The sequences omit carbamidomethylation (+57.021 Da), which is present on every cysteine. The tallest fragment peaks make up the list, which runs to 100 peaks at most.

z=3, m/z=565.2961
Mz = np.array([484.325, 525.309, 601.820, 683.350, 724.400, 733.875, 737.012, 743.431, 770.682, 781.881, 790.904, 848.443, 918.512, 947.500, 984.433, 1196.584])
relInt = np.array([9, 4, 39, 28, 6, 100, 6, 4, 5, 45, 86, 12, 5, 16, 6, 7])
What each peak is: 733.875 [y12^2], 790.904 [y13^2], 781.881 [y13-18^2], 601.820 [y10^2], 683.350 [y11^2], 484.325 [y4]
First choice: INTYANFRDDVLPR
Posterior probability: 0.90
Mods: none
Calculated mass: 1692.8584 Da
Mass error: +4.8 ppm
Intensity explained: 81%
Bonds covered: 5 of 13
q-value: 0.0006
Neutral mass: 1692.866 Da
Order not fixed by the main ion series: A5-D10, V11-R14

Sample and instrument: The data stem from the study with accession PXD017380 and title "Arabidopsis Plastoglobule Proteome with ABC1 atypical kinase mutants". The sample originates from Arabidopsis thaliana. Recorded for this sample: strain: Col-0; time: 2.5 weeks growth; medium: soil, 16 hour photoperiod. The sample was digested using trypsin. Note that the instrument was Q Exactive.